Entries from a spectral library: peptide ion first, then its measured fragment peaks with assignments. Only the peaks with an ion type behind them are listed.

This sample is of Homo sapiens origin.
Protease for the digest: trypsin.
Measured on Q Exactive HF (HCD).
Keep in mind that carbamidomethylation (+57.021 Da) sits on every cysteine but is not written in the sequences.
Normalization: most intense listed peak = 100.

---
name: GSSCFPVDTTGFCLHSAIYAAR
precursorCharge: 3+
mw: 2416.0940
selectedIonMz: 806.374
mz_array: [1365.681, 1161.587, 1013.495, 1001.547, 939.963, 891.438, 888.467, 842.404, 841.902, 784.387, 751.408, 480.256, 175.119, 136.076, 133.043, 120.081, 110.071]
intensity_array: [19, 21, 22, 17, 100, 18, 24, 23, 19, 23, 26, 15, 35, 22, 18, 39, 15]
ann: ["y12", "y10", "y18^2", "y9", "y17^2", "y16^2", "y8", "y15^2 13C", "y15^2", "y14^2", "y7", "y4", "y1", "Imm-Y", "Imm-C(cam)", "Imm-F", "Imm-H"]
Match confidence: very high, 99%

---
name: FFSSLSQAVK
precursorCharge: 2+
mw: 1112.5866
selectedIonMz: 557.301
mz_array: [966.531, 819.456, 732.428, 645.393, 532.308, 317.219, 295.143, 267.149, 201.124, 173.129, 147.113, 130.087, 129.102, 120.081, 101.071]
intensity_array: [4, 19, 4, 2, 4, 2, 5, 20, 3, 2, 9, 6, 11, 100, 4]
ann: ["y9", "y8", "y7", "y6", "y5", "y3", "b2", "a2", "SL internal", "SL-CO internal", "y1", "y1-NH3", "y1-H2O", "Imm-F", "Imm-Q"]
Match confidence: very high, 99%

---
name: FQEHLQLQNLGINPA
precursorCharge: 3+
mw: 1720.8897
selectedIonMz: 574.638
mz_array: [1308.662, 1138.561, 1024.516, 896.455, 783.378, 655.318, 626.326, 569.786, 561.271, 301.151, 285.155, 284.123, 276.135, 187.108, 120.081, 110.072, 102.055, 101.071]
intensity_array: [7, 9, 7, 10, 12, 6, 6, 13, 4, 4, 6, 6, 4, 100, 43, 9, 5, 9]
ann: ["b11", "b9", "b8", "b7", "b6", "b5", "b10^2", "b9^2", "b9-NH3^2", "y3", "NLG internal", "y3-NH3", "b2", "y2", "Imm-F", "Imm-H", "Imm-E", "Imm-Q"]
Match confidence: very high, 99%